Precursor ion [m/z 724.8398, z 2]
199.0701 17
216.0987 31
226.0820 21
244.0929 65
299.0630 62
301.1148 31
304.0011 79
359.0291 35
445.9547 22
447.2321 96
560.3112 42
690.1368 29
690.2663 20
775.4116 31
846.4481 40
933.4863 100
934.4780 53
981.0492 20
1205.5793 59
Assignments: 447.2321 y5; 560.3112 y6 +I; 775.4116 y8 +NT; 846.4481 y9 +A; 933.4863 y10 +S; 1205.5793 y13 +GSQ; 244.0929 b2 +NE; 301.1148 b3 +G; 226.0820 b2-H2O; 216.0987 a2
Proposed peptide: NEGSQSANTIGAGSR
How sure: confident
Molecular formula: C55H93N21O25 | Theoretical neutral mass: 1447.6651 Da | Precursor error: -0.1 ppm | Explained intensity: 60% | Backbone bonds with an ion: 7 of 14 | Protein: Cytoplasmic linker associated protein 2 (CLASP2, A0AAA9SGX9) | Position in protein: 470-484 | Organism: Bos taurus | Measured neutral mass: 1447.665 Da

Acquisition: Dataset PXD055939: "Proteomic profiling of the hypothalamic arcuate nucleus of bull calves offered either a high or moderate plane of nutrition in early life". The sample was prepared from Bos taurus. Sample details: material: hypothalamic arcuate nucleus. enzyme=trypsin. Mass spectrometer Q Exactive HF, fragmentation HCD.